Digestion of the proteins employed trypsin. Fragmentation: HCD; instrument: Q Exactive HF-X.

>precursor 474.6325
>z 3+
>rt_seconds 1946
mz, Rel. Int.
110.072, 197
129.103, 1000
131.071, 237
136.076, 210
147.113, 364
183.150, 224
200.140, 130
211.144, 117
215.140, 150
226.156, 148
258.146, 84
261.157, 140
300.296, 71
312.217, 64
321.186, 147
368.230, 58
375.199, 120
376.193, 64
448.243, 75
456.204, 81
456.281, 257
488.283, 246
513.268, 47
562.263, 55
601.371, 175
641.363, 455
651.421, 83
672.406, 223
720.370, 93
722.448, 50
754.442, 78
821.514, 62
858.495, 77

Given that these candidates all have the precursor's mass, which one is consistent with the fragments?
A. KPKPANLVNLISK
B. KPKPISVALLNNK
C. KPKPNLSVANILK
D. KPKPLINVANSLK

Best fit: B

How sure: 99%
Interpreted peaks: y1 (147.11), y2 (261.16), y3 (375.20), y4 (488.28), y5 (601.37), y6 (672.41), b2 (226.16), b6 (651.42), y1-H2O (129.10), y7-NH3 (754.44), int. SVA (258.15)